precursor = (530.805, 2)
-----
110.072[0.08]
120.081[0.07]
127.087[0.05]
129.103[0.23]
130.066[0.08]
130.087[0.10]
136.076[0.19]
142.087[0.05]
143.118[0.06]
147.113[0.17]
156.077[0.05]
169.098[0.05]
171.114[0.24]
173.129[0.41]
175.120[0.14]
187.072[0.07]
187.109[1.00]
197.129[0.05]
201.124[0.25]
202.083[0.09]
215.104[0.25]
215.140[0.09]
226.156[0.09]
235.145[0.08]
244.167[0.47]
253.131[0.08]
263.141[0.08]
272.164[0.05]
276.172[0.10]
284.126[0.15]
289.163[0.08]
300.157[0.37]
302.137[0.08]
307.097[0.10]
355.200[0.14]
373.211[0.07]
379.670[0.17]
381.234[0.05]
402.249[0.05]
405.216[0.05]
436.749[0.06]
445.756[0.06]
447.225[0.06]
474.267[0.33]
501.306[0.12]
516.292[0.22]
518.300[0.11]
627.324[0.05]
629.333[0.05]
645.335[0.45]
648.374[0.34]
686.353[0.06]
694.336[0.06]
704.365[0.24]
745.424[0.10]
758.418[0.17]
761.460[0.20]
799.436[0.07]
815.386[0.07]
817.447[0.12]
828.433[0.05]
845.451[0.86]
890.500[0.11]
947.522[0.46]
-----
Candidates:
* IGEIFKEPK [0.99]
PTMs: none | Matched intensity: 40% | Backbone bonds with an ion: 8 of 8 | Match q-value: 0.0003 | Protein match: 26S proteasome non-ATPase regulatory subunit 2 (Rpn1, Q9VW54) | Measured neutral mass: 1059.595 Da
Assignments: y1 147.113, y2 244.167, y3 373.211, y4 501.306, y5 648.374, y6 761.460, y6++ 381.234, y7 890.500, y7++ 445.756, y8 947.522, y8++ 474.267, b2 171.114, b3 300.157, b7 817.447, y1-H2O 129.103, y1-NH3 130.087, y2-H2O 226.156, y3-H2O 355.200, y7-H2O++ 436.749, b7-H2O 799.436, a2 143.118, a3 272.164, internal FKE 405.216, internal GEIF 447.225, internal EIFK 518.300, imm(F) 120.081

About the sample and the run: Sample from Drosophila melanogaster. Sample conditions: strain: Schneider 2 (S2) cells; material: cultured cells; medium: Sf-900II serum-free medium. Cleaved with trypsin.